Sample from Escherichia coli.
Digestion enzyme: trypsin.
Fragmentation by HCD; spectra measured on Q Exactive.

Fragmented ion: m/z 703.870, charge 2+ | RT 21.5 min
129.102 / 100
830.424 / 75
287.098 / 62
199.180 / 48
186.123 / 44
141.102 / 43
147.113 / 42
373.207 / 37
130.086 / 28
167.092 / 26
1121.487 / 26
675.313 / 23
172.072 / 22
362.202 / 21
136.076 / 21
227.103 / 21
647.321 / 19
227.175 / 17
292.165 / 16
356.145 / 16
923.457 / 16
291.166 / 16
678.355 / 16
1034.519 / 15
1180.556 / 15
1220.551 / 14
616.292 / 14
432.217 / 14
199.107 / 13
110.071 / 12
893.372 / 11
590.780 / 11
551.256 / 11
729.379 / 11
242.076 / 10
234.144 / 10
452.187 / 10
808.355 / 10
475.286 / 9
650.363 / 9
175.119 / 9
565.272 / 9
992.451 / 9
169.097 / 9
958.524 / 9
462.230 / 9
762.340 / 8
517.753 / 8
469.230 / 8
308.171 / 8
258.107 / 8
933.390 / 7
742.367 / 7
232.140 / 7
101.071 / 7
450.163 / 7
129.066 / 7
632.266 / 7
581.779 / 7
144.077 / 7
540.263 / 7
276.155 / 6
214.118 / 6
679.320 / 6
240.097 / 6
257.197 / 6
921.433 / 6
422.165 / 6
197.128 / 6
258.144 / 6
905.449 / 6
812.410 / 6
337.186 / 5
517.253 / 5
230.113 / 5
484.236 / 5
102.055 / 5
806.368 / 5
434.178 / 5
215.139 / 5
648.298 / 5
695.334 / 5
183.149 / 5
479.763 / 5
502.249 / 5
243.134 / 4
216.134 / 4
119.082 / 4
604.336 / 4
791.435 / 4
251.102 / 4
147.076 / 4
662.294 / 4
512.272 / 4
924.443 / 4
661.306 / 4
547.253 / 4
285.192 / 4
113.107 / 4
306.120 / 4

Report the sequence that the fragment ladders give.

With m/z 703.870 and charge 2+, the precursor has a neutral mass of 1405.725 Da.

Take water plus a proton (19.018) as the start and read the y series from the C-terminus:
y1 147.113: +128.095 = K
y2 276.155: +129.042 = E
y3 373.207: +97.052 = P
y4 502.249: +129.042 = E
y5 616.292: +114.043 = N
y6 729.379: +113.087 = L/I
y7 923.457: +194.078 = H(+57.02)
y9 1180.556: +257.099 = possibly A + W, or C(+57.02) + P, or E + Q (order not shown)
MH+ minus the last y ion: 226.18 = perhaps L/I + L/I

b-ion ladder, read starting at the N-terminus, from a single proton (1.007):
b2 227.175: +226.168 = perhaps L/I + L/I
b 678.355: +451.180 = residues left unassigned
b 791.435: +113.080 = L/I
b 1034.519: +243.084 = possibly D + Q, or E + N, or G + W (order not shown)
Subtracting water and the last b ion from MH+: 354.20 = residues left unassigned

The steps fix (226.168 Da)(257.099 Da)H[+57.0215]LNEPEK, where a mass stands for residues that they leave open. L is written for L/I.

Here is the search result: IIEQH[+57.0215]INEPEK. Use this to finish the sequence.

II weighs 226.168, for the gap of 226.168.
EQ weighs 257.101, for the gap of 257.099.
Peptide mass: 1405.720 Da (calculated).

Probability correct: 90%
Identified fragments:
| m/z | ion |
|---|---|
| 101.071 | imm. Q |
| 102.055 | imm. E |
| 110.071 | imm. H |
| 129.102 | y1-H2O |
| 130.086 | y1-NH3 |
| 147.113 | y1 |
| 199.180 | a2 |
| 227.175 | b2 |
| 258.144 | y2-H2O |
| 276.155 | y2 |
| 356.145 | int. EPE |
| 373.207 | y3 |
| 434.178 | int. EQH[+57.0215]-H2O |
| 452.187 | int. EQH[+57.0215] |
| 462.230 | y7++ |
| 484.236 | y4-H2O |
| 502.249 | y4 |
| 517.253 | y8-H2O++ |
| 517.753 | y8-NH3++ |
| 551.256 | int. H[+57.0215]INE |
| 565.272 | int. IEQH[+57.0215] |
| 581.779 | y9-H2O++ |
| 590.780 | y9++ |
| 616.292 | y5 |
| 647.321 | y10++ |
| 650.363 | a5 |
| 678.355 | b5 |
| 729.379 | y6 |
| 791.435 | b6 |
| 905.449 | y7-H2O |
| 923.457 | y7 |
| 1034.519 | b8 |
| 1180.556 | y9 |